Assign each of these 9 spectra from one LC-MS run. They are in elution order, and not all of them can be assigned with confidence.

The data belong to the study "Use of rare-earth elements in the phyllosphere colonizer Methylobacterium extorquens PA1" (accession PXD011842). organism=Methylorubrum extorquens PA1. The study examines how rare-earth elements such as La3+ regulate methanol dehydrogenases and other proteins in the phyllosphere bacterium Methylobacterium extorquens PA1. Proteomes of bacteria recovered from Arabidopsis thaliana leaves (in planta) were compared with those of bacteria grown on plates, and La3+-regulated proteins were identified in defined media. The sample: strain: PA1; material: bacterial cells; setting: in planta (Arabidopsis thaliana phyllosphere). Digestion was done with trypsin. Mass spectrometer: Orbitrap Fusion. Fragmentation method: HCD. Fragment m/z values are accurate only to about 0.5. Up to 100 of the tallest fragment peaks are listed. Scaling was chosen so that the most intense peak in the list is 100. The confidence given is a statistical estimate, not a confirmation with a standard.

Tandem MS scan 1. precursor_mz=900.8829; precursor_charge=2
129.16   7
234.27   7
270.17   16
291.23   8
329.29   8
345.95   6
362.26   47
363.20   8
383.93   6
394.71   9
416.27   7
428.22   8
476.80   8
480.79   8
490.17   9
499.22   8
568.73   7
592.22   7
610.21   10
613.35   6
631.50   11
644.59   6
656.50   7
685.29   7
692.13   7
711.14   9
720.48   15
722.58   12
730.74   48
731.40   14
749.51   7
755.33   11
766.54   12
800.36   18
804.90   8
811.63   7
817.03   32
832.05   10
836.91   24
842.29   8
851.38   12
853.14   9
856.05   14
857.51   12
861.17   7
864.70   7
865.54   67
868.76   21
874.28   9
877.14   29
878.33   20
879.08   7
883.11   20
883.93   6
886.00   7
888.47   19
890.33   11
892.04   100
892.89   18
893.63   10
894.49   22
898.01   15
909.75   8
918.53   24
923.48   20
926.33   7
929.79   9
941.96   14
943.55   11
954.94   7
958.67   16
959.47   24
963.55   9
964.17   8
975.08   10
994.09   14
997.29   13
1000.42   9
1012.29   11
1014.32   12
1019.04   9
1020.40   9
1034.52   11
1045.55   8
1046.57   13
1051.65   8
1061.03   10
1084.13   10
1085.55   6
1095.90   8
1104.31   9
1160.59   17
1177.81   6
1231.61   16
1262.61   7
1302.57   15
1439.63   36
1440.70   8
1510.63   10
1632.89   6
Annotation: no ion series assigned
Putative peptide: not identified

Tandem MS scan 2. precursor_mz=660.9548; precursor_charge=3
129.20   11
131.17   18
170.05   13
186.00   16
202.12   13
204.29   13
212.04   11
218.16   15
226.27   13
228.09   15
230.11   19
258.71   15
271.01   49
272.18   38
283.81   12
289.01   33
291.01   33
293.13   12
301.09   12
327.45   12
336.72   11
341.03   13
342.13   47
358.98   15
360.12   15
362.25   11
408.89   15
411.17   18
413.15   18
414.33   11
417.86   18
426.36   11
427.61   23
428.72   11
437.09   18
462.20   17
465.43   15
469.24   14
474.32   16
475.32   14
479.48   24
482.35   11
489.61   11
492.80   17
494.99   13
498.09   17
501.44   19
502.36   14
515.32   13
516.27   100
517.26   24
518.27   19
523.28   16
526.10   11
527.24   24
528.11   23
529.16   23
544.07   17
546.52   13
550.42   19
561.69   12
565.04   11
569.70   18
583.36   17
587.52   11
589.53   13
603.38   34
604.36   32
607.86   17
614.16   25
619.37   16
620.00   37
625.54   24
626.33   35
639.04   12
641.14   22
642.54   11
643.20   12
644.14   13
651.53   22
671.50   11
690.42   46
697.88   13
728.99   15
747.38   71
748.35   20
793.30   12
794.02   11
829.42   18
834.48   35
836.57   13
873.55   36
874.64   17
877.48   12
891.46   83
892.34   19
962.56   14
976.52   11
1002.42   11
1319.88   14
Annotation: {"y2 +GK": 204.29, "y3 +S": 291.01, "y4 +A": 362.25, "y6 +PG": 516.27, "y6 2+": 258.71, "y7 +S": 603.38, "y8 +S": 690.42, "y9 +G": 747.38, "y10 +S": 834.48, "y10 2+": 417.86, "y11 +G": 891.46, "y12 +A": 962.56, "b1 +(carb)-S": 131.17, "b3 +GT": 289.01, "b4 +A": 360.12, "b5 +N": 474.32, "b2-H2O": 170.05, "b4-H2O": 342.13, "y6 iso1": 517.26, "y9 iso1": 748.35, "y11 iso1": 892.34}
Putative peptide: (carb)-SGTANSTGANDAGSGSSPGASGK
ID confidence: strong, 90%

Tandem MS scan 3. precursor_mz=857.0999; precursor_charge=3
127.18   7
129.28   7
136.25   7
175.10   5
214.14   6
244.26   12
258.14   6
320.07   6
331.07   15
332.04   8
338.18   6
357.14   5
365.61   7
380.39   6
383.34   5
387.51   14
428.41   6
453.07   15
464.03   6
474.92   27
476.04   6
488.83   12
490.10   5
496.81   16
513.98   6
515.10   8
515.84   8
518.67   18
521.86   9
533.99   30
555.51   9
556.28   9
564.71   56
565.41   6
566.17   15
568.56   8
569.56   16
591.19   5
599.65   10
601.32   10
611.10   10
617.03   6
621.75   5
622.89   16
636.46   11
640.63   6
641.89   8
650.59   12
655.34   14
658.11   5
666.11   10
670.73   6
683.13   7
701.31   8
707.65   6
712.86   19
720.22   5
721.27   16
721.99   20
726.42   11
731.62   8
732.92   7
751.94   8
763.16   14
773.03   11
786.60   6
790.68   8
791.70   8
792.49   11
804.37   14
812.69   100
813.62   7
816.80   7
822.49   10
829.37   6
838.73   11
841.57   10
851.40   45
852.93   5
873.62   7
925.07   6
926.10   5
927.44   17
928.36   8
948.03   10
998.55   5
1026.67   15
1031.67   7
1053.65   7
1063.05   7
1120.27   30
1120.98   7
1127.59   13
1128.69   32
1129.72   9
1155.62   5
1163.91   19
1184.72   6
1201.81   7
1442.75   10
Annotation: {"y2 +PK": 244.26, "y3 +S": 331.07, "y7": 721.27, "y11": 1031.67, "y12 +P": 1128.69, "y15 +GKE": 1442.75, "b9": 927.44, "b10 +V": 1026.67, "b11 +T": 1127.59, "b12 +G": 1184.72, "b19 2+": 925.07, "b23 2+": 1120.27, "b24 2+ +S": 1163.91, "b11 2+ or y12 2+": 564.71, "precursor-H2O 3+": 851.40, "b9 iso1": 928.36, "y12 iso1": 1129.72}
Putative peptide: RLNSAGAEQVTGKEPPGGVTSSN(deam)SPK
ID confidence: very weak, 35%

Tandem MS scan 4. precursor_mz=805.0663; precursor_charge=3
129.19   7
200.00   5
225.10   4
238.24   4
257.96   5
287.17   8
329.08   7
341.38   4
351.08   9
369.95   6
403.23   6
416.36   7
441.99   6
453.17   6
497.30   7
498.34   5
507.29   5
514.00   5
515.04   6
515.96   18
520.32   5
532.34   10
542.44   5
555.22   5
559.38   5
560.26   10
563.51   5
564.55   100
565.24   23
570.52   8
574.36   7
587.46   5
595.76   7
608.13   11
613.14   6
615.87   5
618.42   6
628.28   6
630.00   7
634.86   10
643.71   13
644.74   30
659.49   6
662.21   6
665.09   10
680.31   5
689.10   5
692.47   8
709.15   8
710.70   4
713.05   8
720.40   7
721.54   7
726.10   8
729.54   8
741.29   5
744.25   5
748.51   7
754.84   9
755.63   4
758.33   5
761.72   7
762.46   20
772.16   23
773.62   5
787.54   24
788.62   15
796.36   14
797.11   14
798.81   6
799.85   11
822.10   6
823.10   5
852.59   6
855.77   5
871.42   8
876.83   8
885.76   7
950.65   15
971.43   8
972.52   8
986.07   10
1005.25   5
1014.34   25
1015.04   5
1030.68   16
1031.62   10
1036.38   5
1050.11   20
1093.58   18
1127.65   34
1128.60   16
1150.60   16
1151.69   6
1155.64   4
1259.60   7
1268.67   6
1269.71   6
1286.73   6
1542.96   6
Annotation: {"y5": 532.34, "y7 +TS": 720.40, "y11": 1030.68, "y11 2+": 515.96, "y12 +P": 1127.65, "y12 2+": 564.55, "y15 2+ +GKE": 721.54, "y16 +T": 1542.96, "y16 2+": 772.16, "y19 2+ +EQ(deam)V": 950.65, "y20 2+ +A": 986.07, "y21 2+ +G": 1014.34, "y22 2+ +A": 1050.11, "y23 2+ +S": 1093.58, "y23 3+": 729.54, "y24 2+ +N": 1150.60, "b9": 871.42, "b10 +T": 972.52, "b13 +GKE": 1286.73, "b14 2+ +P": 692.47, "y1-H2O": 129.19, "b6-NH3": 497.30, "b13-H2O": 1268.67, "b13-H2O 2+": 634.86, "a3": 287.17, "y11 iso1": 1031.62, "y12 iso1": 1128.60}
Putative peptide: LNSAGAEQ(deam)VTGKEPPGGVTSSNSPK
ID confidence: weak, 55%
Other possibilities: LN(deam)SAGAEQVTGKEPPGGVTSSNSPK, very weak, 25%

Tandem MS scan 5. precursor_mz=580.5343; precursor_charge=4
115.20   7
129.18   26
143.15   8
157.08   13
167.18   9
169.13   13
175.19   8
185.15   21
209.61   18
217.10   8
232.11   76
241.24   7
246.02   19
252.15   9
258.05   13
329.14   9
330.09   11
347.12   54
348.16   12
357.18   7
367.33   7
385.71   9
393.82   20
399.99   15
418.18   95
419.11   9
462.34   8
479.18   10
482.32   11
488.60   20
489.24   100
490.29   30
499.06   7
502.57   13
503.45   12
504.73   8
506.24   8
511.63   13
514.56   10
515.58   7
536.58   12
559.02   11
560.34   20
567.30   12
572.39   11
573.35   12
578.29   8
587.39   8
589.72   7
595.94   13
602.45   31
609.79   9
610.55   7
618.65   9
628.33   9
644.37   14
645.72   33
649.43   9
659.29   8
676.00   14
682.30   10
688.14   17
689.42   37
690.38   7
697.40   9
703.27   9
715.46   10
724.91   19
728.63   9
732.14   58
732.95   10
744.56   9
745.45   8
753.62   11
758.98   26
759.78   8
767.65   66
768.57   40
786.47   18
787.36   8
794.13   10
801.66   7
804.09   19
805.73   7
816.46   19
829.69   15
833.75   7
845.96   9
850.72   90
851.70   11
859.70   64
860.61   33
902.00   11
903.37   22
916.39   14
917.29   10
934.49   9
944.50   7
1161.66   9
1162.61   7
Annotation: {"y1 +R": 175.19, "y2 +G": 232.11, "y3 +N(deam)": 347.12, "y4 +A": 418.18, "y4 2+": 209.61, "y5 +A": 489.24, "y6 +L": 602.45, "y7 +S": 689.42, "y8 +P": 786.47, "y8 2+": 393.82, "b8": 916.39, "b12 2+": 732.14, "b13 2+ +A": 767.65, "b15 2+ +PS": 859.70, "y1-H2O": 157.08, "y3-H2O": 329.14, "y3-NH3": 330.09, "a2": 217.10, "y4 iso1": 419.11, "y5 iso1": 490.29, "y7 iso1": 690.38, "y8 iso1": 787.36, "b8 iso1": 917.29}
Putative peptide: LMKEGNENFRNEAPSLAAN(deam)GR
ID confidence: very strong, 98%

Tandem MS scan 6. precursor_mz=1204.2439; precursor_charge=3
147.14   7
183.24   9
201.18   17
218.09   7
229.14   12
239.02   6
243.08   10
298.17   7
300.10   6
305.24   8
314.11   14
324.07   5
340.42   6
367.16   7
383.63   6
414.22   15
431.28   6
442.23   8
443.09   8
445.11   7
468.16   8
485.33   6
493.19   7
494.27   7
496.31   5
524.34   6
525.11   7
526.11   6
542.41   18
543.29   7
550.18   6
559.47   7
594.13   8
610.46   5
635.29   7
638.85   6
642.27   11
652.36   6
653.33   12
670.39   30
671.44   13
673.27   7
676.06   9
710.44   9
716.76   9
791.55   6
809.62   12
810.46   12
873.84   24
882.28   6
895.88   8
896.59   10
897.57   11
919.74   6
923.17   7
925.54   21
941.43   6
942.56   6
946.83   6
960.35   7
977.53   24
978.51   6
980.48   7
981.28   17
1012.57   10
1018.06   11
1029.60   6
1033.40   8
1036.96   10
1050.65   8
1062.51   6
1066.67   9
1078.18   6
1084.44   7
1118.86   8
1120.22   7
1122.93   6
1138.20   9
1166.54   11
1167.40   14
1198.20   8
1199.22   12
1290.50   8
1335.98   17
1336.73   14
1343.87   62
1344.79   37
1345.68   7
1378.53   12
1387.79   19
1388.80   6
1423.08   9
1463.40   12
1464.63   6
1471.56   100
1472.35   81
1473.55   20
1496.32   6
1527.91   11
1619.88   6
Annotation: {"y1 +K": 147.14, "y2 +A": 218.09, "y3 +S": 305.24, "y5 +TS": 493.19, "y10": 977.53, "y12 2+ +NK": 610.46, "y13 2+ +G": 638.85, "y17 2+": 809.62, "y19 2+ +GA": 873.84, "y20 2+ +V": 923.17, "y22 2+ +NN": 1036.96, "y24 2+ +AM": 1138.20, "y25 2+ +G": 1166.54, "y29 2+": 1343.87, "y31 2+ +AS": 1423.08, "y32 2+ +P": 1471.56, "y32 3+": 981.28, "y34 3+ +QQ": 1066.67, "b2 +N(deam)L": 229.14, "b3 +A": 300.10, "b5 +GG": 414.22, "b6 +Q": 542.41, "b7 +Q": 670.39, "b10 +PAS": 925.54, "b6-H2O": 524.34, "b7-H2O": 652.36, "b7-NH3": 653.33, "b12-NH3": 1062.51, "a2 or y2-NH3": 201.18, "b6 iso1": 543.29, "b7 iso1": 671.44, "y10 iso1": 978.51}
Putative peptide: N(deam)LAGGQQPASPGTVGAMNNVGAGQGVGNKPGSDQTSSAK
ID confidence: very strong, 98%

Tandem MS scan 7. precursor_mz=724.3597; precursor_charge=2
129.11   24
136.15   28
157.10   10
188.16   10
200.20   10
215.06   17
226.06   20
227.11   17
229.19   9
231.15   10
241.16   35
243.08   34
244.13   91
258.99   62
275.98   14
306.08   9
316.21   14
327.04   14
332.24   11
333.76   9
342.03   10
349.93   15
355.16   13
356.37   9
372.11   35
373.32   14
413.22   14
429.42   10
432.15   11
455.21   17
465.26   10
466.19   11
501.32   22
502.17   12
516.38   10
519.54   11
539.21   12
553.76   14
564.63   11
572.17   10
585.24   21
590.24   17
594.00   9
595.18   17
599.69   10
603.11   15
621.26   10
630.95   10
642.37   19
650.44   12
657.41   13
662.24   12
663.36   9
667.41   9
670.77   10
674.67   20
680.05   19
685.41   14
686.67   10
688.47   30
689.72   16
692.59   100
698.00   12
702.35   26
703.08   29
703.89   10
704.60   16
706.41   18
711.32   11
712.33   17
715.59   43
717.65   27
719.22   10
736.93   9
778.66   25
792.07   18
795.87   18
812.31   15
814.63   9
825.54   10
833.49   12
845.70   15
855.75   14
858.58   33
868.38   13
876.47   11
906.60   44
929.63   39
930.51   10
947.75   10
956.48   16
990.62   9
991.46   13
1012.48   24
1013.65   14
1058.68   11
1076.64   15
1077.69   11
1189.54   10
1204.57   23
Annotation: {"y2 +PK": 244.13, "y4 +KE": 501.32, "y7 +LED": 858.58, "y8 +A": 929.63, "y9 +M(ox)": 1076.64, "y10 +L": 1189.54, "y11 2+ +A": 630.95, "b2 +(carb)-GS": 188.16, "b3 +A": 258.99, "b4 +L": 372.11, "b6 +M(ox)A": 590.24, "b11": 1204.57, "y1-H2O": 129.11, "y2-H2O": 226.06, "b3-H2O": 241.16, "b6-H2O": 572.17, "b7-H2O": 685.41, "a3": 231.15, "precursor-H2O 2+": 715.59, "y8 iso1": 930.51, "y9 iso1": 1077.69}
Putative peptide: (carb)-GSALM(ox)ALEDKEPK
ID confidence: moderate, 80%

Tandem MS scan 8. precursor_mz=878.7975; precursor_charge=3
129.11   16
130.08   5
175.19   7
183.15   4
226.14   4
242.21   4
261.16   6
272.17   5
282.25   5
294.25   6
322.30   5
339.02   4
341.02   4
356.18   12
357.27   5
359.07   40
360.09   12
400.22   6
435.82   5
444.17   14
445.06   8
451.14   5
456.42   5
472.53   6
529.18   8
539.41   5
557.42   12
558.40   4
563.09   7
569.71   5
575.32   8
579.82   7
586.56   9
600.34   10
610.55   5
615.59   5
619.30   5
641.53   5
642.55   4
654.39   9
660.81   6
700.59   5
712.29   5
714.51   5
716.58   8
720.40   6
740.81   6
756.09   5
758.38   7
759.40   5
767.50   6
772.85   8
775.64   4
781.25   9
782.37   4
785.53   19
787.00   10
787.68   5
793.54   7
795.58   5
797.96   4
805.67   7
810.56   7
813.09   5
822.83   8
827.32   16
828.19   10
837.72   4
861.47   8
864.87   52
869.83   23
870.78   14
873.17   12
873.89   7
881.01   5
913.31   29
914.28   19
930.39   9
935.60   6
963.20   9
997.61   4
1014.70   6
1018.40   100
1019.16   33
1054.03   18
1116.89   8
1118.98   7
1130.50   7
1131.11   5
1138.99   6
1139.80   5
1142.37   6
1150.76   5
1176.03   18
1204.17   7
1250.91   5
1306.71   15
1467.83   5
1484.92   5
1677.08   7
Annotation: {"y1 +R": 175.19, "y3 +PS": 359.07, "y5 +TD": 575.32, "y7 +PI": 785.53, "y12 2+": 615.59, "y17 2+": 864.87, "y20 2+ +PLP": 1018.40, "y21 2+ +A": 1054.03, "y23 2+ +DE": 1176.03, "b3 +(carb)-LKD": 400.22, "b4 +E": 529.18, "b5 +A": 600.34, "b7 +PL": 810.56, "b17 2+": 861.47, "a1": 129.11, "y8 or y18 2+": 913.31, "precursor-H2O 3+": 873.17, "y3 iso1": 360.09}
Putative peptide: (carb)-LKDEAPLPLAAQDSATGKPITDPSR
ID confidence: weak, 50%

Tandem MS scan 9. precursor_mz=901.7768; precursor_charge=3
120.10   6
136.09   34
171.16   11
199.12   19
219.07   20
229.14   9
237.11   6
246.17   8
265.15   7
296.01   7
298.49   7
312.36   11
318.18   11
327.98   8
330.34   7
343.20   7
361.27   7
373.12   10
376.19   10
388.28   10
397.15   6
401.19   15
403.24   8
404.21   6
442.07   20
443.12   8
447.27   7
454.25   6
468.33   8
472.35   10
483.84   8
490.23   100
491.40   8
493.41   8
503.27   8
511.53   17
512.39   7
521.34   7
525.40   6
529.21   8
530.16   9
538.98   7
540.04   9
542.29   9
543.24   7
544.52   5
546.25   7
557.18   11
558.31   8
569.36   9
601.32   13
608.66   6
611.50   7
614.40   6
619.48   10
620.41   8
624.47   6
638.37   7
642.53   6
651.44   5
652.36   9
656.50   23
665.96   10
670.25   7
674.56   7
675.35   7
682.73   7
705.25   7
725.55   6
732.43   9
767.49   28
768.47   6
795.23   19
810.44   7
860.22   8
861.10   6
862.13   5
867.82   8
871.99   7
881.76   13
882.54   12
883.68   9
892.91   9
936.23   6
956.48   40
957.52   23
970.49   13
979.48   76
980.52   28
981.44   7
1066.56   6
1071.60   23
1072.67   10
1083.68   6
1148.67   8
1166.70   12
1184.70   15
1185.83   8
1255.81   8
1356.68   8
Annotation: {"y5": 652.36, "y6 +D": 767.49, "y8 +PN(deam)": 979.48, "y8 2+": 490.23, "y9 2+ +V": 540.04, "y11 +YD": 1356.68, "b2 +VV": 199.12, "b7": 656.50, "b12": 1083.68, "b12 2+": 542.29, "b13 +T": 1184.70, "b14 2+ +Y": 674.56, "y4-NH3": 472.35, "b6-H2O": 525.40, "b7-H2O": 638.37, "a2": 171.16, "a11": 956.48, "y7 2+ or b5": 442.07, "imm Y": 136.09, "y6 iso1": 768.47, "y8 iso1": 980.52, "b13 iso1": 1185.83}
Putative peptide: VVVGSTLPSSGVTYYDVPN(deam)DYNVTR
ID confidence: strong, 95%